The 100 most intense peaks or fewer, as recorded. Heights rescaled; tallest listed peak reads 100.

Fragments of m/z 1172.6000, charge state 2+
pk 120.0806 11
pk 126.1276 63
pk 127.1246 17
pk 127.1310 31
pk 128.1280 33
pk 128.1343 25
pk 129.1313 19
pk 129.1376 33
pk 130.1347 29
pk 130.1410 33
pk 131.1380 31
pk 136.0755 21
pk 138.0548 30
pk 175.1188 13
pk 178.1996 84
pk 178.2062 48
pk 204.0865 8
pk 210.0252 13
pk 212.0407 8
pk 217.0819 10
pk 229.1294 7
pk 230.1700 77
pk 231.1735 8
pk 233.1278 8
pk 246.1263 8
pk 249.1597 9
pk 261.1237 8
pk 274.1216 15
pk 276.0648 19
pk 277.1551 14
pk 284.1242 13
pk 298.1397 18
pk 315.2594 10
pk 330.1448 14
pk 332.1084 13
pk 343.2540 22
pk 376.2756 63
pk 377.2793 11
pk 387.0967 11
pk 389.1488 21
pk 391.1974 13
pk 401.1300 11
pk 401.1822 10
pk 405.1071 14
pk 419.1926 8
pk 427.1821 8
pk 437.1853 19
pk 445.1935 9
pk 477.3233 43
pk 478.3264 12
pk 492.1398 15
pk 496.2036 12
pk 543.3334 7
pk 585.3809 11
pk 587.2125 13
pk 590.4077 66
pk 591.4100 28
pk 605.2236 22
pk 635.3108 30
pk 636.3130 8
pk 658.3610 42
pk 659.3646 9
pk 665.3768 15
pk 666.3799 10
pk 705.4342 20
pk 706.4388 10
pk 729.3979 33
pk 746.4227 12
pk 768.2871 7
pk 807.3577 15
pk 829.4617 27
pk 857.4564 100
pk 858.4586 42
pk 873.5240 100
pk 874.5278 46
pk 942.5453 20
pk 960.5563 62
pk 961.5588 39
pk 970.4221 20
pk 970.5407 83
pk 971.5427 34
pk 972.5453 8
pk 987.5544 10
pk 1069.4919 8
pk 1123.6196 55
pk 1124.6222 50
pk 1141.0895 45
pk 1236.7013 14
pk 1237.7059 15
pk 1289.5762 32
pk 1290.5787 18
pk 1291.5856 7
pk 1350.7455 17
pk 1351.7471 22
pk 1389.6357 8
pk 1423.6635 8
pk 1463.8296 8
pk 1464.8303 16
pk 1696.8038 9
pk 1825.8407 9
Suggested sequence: ISEDC(+57.02)LYLNIYSPADLTK(+229.16) [0.95]
Mods: carbamidomethylation on C5 and a TMT 6/10/11-plex tag on K18 | Precursor mass error: -0.7 ppm | Cleavages seen: 12 of 17 | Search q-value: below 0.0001 | From protein: Carboxylesterase 1C (Ces1c, P23953) | Species: Mus musculus
Annotation:
- 126.1276: reporter
- 127.1246: reporter
- 127.1310: reporter
- 128.1280: reporter
- 128.1343: reporter
- 129.1313: reporter
- 129.1376: reporter
- 130.1347: reporter
- 130.1410: reporter
- 131.1380: reporter
- 136.0755: immonium Y
- 230.1700: tag ion
- 231.1735: tag ion M+1
- 284.1242: int. PAD
- 332.1084: int. SED
- 376.2756: y1
- 377.2793: y1 M+1
- 387.0967: int. EDC(+57.02)-H2O
- 389.1488: int. DC(+57.02)L
- 391.1974: int. YLN
- 405.1071: int. EDC(+57.02)
- 419.1926: int. YSPA
- 427.1821: b4-H2O
- 437.1853: int. C(+57.02)LY
- 445.1935: b4
- 477.3233: y2
- 478.3264: y2 M+1
- 492.1398: int. SEDC(+57.02)
- 587.2125: b5-H2O
- 590.4077: y3
- 591.4100: y3 M+1
- 605.2236: b5
- 705.4342: y4
- 706.4388: y4 M+1
- 873.5240: y6
- 874.5278: y6 M+1
- 942.5453: y7-H2O
- 960.5563: y7
- 961.5588: y7 M+1
- 1123.6196: y8
- 1124.6222: y8 M+1
- 1236.7013: y9
- 1237.7059: y9 M+1
- 1350.7455: y10
- 1351.7471: y10 M+1
- 1463.8296: y11

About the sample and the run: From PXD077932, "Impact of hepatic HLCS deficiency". The analysed material came from Mus musculus. enzyme=trypsin. Setup: Orbitrap Fusion Lumos, HCD.